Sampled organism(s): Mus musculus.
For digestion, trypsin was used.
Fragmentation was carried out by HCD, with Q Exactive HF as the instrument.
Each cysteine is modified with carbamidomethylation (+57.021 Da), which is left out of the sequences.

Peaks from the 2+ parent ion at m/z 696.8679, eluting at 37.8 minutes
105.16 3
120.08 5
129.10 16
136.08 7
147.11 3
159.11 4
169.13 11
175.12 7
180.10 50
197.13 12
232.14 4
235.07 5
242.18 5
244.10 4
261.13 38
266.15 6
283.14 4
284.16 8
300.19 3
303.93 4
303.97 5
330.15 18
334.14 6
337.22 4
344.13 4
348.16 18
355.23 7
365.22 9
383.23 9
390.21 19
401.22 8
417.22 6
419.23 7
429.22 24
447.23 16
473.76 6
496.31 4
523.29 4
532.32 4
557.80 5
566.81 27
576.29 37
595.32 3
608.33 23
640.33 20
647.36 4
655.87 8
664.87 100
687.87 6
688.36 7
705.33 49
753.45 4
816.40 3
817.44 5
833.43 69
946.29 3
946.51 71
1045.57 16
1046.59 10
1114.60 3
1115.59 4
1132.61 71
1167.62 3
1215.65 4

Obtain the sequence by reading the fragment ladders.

At charge 2+, a precursor m/z of 696.8679 gives a neutral mass of 1391.721 Da.

We read the y series from the C-terminus, starting from water plus a proton (19.018):
y1 175.12: +156.10 = R
y2 232.14: +57.02 = G
y4 390.21: +158.07 = a gap (could be A + S, or G + T, in either order)
y5 576.29: +186.08 = W
y6 705.33: +129.04 = E
y7 833.43: +128.10 = K
y8 946.51: +113.08 = L/I
y9 1045.57: +99.06 = V
y10 1132.61: +87.04 = S
What remains between the final y ion and the whole peptide (MH+)? 260.12 = a gap (could be L/I + M(+15.99), or P + Y, in either order)

b ladder from the N-terminus, baseline proton = 1.007:
b2 261.13: +260.12 = a gap (could be L/I + M(+15.99), or P + Y, in either order)
b3 348.16: +87.03 = S
b4 447.23: +99.07 = V
b? 817.44: +370.21 = an unresolved gap

Putting the steps together: [gap 260.12]SVLKEW[gap 158.07]GR. This is not a full sequence. Each L may be isoleucine.

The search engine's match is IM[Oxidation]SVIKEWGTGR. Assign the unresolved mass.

260.12 = IM[Oxidation] (calculated 260.119)
158.07 = GT (calculated 158.069)
The peptide's calculated mass is 1391.723 Da.

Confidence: high
Peak annotations:
mz,ion
175.12,y1
197.13,b2-CH4SO
232.14,y2
235.07,int M[Oxidation]S
242.18,int IK
261.13,b2
284.16,b3-CH4SO
300.19,int SVI
330.15,b3-H2O
334.14,int M[Oxidation]SV
348.16,b3
383.23,b4-CH4SO
390.21,y4
417.22,y7²⁺
419.23,a4
429.22,b4-H2O
447.23,b4
473.76,y8²⁺
496.31,b5-CH4SO
523.29,y9²⁺
557.80,y10-H2O²⁺
566.81,y10²⁺
576.29,y5
608.33,y11-CH4SO²⁺
640.33,y11²⁺
664.87,parent-CH4SO²⁺
687.87,parent-H2O²⁺
688.36,parent-NH3²⁺
705.33,y6
753.45,b7-CH4SO
816.40,y7-NH3
817.44,b7
833.43,y7
946.51,y8
1045.57,y9
1114.60,y10-H2O
1115.59,y10-NH3
1132.61,y10
1215.65,y11-CH4SO